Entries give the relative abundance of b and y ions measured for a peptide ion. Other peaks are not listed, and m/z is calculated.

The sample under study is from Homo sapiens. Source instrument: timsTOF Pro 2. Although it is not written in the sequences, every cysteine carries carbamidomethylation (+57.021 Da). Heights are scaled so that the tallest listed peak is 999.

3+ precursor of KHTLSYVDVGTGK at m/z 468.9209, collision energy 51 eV
204.134 756 y2
266.161 762 b2
284.166 532 b5++
305.182 138 y3
362.203 999 y4
367.209 309 b3
461.272 506 y5
480.293 315 b4
567.325 263 b5
576.299 874 y6
601.314 539 b11++
675.367 427 y7
730.388 125 b6

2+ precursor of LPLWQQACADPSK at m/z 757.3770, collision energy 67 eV
211.144 541 b2
234.145 658 y2
324.228 682 b3
331.198 999 y3
446.225 691 y4
510.307 416 b4
748.329 425 y7
876.388 408 y8
1004.447 258 y9
1190.526 150 y10

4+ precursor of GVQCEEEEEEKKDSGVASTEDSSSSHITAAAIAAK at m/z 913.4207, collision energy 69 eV
218.150 437 y2
285.156 679 b3
289.187 213 y3
402.271 485 y4
445.186 553 b4
473.308 718 y5
483.790 562 y10++
544.345 534 y6
574.229 223 b5
614.338 562 y13++
615.382 485 y7
657.854 553 y14++
703.272 543 b6
715.368 640 y15++
716.430 659 y8
779.889 485 y16++
795.833 495 b13++
829.514 592 y9
830.413 650 y17++
832.314 582 b7
839.349 727 b14++
873.929 242 y18++
909.447 514 y19++
952.913 999 b17++
958.982 475 y20++
961.357 543 b8
966.573 388 y10
1031.008 553 y22++
1053.605 310 y11
1088.522 427 y23++
1090.399 543 b9
1140.637 223 y12
1152.569 601 y24++
1227.669 359 y13
1281.138 582 y26++
1345.659 349 y27++
1410.181 844 y28++
1429.728 330 y15
1554.165 388 b29++
1746.850 330 y18

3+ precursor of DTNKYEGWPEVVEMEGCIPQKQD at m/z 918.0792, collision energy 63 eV
217.082 234 b2
262.103 282 y2
308.158 287 y5++
331.125 197 b3
390.198 393 y3
459.220 420 b4
497.717 335 b8++
518.257 244 y4
537.748 484 y9++
546.243 308 b9++
603.268 191 y10++
610.765 494 b10++
615.310 999 y5
622.283 393 b5
660.299 409 b11++
709.833 255 b12++
717.324 186 y12++
728.394 48 y6
751.326 430 b6
774.354 282 b13++
808.347 420 b7
831.379 218 y14++
839.875 197 b14++
888.424 53 y7
904.396 345 b15++
932.907 516 b16++
945.446 229 y8
994.427 478 b8
1001.456 223 y17++
1012.922 356 b17++
1069.464 165 b18++
1074.488 207 y9
1091.479 207 b9
1147.509 292 y19++
1205.529 377 y10
1211.556 223 y20++
1220.522 383 b10
1319.590 298 b11
1334.572 223 y11
1418.659 260 b12
1433.640 133 y12
1532.708 48 y13
1547.701 58 b13
1807.784 106 b15

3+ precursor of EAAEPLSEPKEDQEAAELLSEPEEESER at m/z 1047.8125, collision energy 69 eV
201.087 827 b2
391.194 525 y3
401.167 555 b4
438.191 919 y7++
520.236 706 y4
649.279 515 y5
698.336 373 b7
778.321 484 y6
794.870 676 y14++
812.870 454 b15++
827.378 343 b8
848.389 636 b16++
875.374 676 y7
912.910 676 b17++
969.452 999 b18++
1004.417 545 y8
1069.510 616 b20++
1091.449 605 y9
1134.032 555 b21++
1204.533 868 y10
1222.551 474 y21++
1296.595 272 b12
1317.617 394 y11
1371.135 575 y24++
1424.654 383 b13
1446.659 272 y12
1588.734 575 y14
1624.734 616 b15
1824.813 333 b17
1937.897 91 b18

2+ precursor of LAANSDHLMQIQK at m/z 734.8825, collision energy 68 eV
185.128 835 b2
388.255 670 y3
457.241 999 b5
647.354 569 y5
709.326 240 b7
760.439 329 y6
822.410 266 b8
897.497 936 y7
953.451 480 b9
1012.524 759 y8
1081.510 506 b10
1099.556 266 y9
1194.594 822 b11
1322.652 519 b12
1355.674 266 y12

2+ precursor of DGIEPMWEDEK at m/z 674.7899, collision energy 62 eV
173.056 234 b2
276.155 333 y2
286.140 220 b3
391.182 406 y3
415.182 262 b4
512.235 158 b5
520.225 838 y4
643.276 161 b6
706.304 799 y5
829.355 93 b7
837.345 384 y6
934.398 999 y7
1063.440 245 y8
1073.424 124 b9
1176.524 116 y9

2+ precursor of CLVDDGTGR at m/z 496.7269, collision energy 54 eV
175.119 431 y1
274.122 267 b2
333.188 263 y3
390.210 310 y4
603.244 263 b5
620.263 839 y6
719.332 999 y7

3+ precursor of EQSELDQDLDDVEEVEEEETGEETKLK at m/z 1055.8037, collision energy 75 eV
258.108 825 b2
260.197 329 y2
345.140 476 b3
374.216 248 y6++
388.292 885 y3
453.251 375 y8++
474.183 389 b4
489.340 838 y4
517.772 577 y9++
582.293 557 y10++
587.267 657 b5
618.382 375 y5
646.814 858 y11++
702.294 456 b6
711.336 436 y12++
747.425 248 y6
760.870 154 y13++
804.446 442 y7
825.391 550 y14++
830.353 342 b7
889.913 322 y15++
905.494 355 y8
939.447 429 y16++
945.380 731 b8
996.960 657 y17++
1034.536 275 y9
1054.474 811 y18++
1058.464 215 b9
1111.016 396 y19++
1163.579 275 y10
1168.529 999 y20++
1173.491 369 b10
1232.558 597 y21++
1288.518 188 b11
1290.072 644 y22++
1292.622 362 y11
1346.614 422 y23++
1387.586 161 b12
1411.135 329 y24++
1421.664 449 y12
1454.651 322 y25++
1510.149 201 b26++
1516.629 382 b13
1520.733 382 y13
1645.671 74 b14
1649.775 255 y14
1778.818 282 y15
1873.782 148 b16
1877.886 74 y16
1992.913 121 y17

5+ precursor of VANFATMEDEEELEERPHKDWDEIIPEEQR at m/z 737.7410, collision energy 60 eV
285.156 191 b3
303.178 218 y2
329.661 280 y5++
386.203 112 y6++
432.220 191 y3
432.224 180 b4
503.261 138 b5
561.263 51 y4
604.309 55 b6
658.315 999 y5
735.349 112 b7
771.400 142 y6
864.392 159 b8
884.484 42 y7
896.437 199 y14++
1013.526 62 y8
1064.468 108 b18++
1128.553 102 y9
1186.029 136 b20++
1314.632 74 y10
1401.103 119 b23++
1429.659 110 y11
1475.671 87 y23++

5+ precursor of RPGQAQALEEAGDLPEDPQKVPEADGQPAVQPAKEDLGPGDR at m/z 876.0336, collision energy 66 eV
254.161 526 b2
255.643 945 b5++
347.167 817 y3
355.191 999 b7++
411.733 902 b8++
439.241 580 b4
444.220 655 y4
476.254 623 b9++
501.242 945 y5
510.278 698 b5
540.775 677 b10++
577.794 741 y11++
614.326 687 y6
638.337 677 b6
691.357 644 y13++
709.374 537 b7
729.353 763 y7
775.402 677 y15++
822.458 559 b8
858.395 612 y8
951.501 365 b9
960.974 881 y19++
986.490 344 y9
1057.527 623 y10
1080.543 698 b10
1151.580 634 b11
1154.580 644 y11
1251.633 97 y24++
1282.639 344 y12
1323.629 451 b13
1436.713 97 b14
1533.766 226 b15
1549.797 365 y15